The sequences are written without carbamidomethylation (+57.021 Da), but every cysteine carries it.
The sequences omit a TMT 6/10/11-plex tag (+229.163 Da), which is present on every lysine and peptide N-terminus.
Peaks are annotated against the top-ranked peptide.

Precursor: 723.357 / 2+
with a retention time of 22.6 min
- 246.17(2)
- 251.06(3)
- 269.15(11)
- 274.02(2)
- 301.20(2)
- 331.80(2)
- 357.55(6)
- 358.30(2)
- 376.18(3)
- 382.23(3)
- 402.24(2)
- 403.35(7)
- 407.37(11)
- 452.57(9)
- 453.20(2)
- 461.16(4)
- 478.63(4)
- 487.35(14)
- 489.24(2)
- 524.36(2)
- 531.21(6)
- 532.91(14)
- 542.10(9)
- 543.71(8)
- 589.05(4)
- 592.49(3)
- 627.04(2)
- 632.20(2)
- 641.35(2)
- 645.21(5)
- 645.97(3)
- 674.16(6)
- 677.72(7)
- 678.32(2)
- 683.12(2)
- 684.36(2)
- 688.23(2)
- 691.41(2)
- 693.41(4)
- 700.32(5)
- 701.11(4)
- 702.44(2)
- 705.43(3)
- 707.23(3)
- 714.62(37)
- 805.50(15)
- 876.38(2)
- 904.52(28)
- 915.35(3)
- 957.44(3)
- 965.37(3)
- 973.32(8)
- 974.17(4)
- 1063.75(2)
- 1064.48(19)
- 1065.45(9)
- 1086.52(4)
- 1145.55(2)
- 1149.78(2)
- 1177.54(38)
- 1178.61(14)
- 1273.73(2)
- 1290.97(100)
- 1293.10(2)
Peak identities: 251.06 y_2-H2O | 269.15 y_2 | 301.20 b_1 | 382.23 y_3 | 402.24 b_2 | 524.36 y_4-H2O | 531.21 b_3 | 542.10 y_4 | 645.21 b_4 | 714.62 precursor-H2O^2 | 805.50 b_5 | 904.52 b_6 | 915.35 y_7 | 1064.48 b_7 | 1065.45 b_7 13C | 1177.54 b_8 | 1178.61 b_8 13C | 1290.97 b_9
ID: ATENCVCILH (confidence 99%)
Chemical formula: C57[13C]4H101N16[15N]O19S2; Monoisotopic mass: 1444.7006 Da; Intensity explained: 63%; Bond coverage: 9 of 9; Protein: Plakophilin-2 (PKP2, Q99959); Protein positions: 603-612; Observed mass: 1444.699 Da; Order not shown by the fragments: none

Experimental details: The analysed material came from Homo sapiens. Sample conditions: material: cells (streptavidin-enriched proximity-labeled proteins); genotype: doxycycline-inducible AT1R-APEX overexpression; extract: biotin-streptavidin enrichment; method: TMT multiplexed labeling, Orbitrap. The protease here was trypsin. Note that fragmentation was by CID. Fragments were measured at unit resolution, so match them within 0.5 m/z.